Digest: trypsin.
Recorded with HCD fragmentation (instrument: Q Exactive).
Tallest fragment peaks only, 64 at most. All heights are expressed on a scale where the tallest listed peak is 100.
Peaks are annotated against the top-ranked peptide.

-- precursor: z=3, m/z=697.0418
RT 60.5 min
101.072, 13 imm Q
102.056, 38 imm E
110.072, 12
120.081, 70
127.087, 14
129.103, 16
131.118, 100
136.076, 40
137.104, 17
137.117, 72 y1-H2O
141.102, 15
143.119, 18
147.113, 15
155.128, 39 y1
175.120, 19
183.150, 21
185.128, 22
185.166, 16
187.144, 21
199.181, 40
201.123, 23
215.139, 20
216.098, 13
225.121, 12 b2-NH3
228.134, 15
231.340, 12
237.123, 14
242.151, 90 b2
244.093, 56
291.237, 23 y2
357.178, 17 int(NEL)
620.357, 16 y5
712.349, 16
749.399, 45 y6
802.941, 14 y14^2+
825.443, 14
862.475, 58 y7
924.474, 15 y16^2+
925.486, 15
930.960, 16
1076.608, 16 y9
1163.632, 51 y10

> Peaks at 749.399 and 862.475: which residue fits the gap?
A difference of 113.076 is observed; it matches leucine or isoleucine (L/I), residue mass 113.084.

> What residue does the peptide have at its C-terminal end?
Residue: lysine (K).

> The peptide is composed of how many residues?
18 amino acid residues.

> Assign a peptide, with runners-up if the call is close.
LQNELDNVSTLLEEAEK[Label:13C(6)15N(2)]K[Label:13C(6)15N(2)] (firm)

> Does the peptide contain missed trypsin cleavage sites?
It has none.

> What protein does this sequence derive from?
Myosin-10 (MYH10, P35580, Homo sapiens), residues 1285 to 1302.